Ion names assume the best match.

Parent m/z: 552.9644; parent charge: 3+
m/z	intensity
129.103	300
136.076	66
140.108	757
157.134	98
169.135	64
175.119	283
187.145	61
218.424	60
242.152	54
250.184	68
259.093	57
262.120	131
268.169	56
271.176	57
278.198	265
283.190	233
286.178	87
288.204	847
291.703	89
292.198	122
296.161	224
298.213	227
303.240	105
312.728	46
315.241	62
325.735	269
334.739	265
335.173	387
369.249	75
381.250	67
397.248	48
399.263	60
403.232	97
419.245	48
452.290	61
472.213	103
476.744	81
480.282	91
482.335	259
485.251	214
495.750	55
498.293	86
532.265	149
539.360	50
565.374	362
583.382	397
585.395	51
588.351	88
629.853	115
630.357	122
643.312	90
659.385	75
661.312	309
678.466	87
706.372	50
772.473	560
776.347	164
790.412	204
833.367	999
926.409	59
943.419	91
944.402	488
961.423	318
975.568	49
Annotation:
175.119 y1+
288.204 y2+
403.232 y3+
661.312 y5+
776.347 y6+
833.367 y7+
961.423 y8+
298.213 b2+
482.335 b3+
583.382 b4+
292.198 b4++
271.176 y2-NH3+
643.312 y5-H2O+
943.419 y8-H2O+
944.402 y8-NH3+
472.213 y8-H2O++
565.374 b4-H2O+
283.190 b4-H2O++
242.152 int. IQ
259.093 int. EE
286.178 int. K[Propionyl]T
369.249 int. K[Propionyl]K[Propionyl]
381.250 int. K[Propionyl]TI-H2O
399.263 int. K[Propionyl]TI
Hits: {"IK[Propionyl]K[Propionyl]TIQGDEEDLR": 0.90}
Modified residues: propionylation on K2 and propionylation on K3
Chemical formula: C71H121N19O26
Monoisotopic mass: 1655.8730 Da
Mass error: -1.0 ppm
Intensity explained: 51%
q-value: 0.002
Organism: Homo sapiens
Residues whose order the peaks leave open: I1-K2

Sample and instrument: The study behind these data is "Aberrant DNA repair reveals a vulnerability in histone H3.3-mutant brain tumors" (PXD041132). The biological material was derived from Homo sapiens. The sample: strain: U2OS; material: cells (histone gel bands from total extract). Peptides were generated by digestion with trypsin. Data were collected with HCD fragmentation on Q Exactive HF.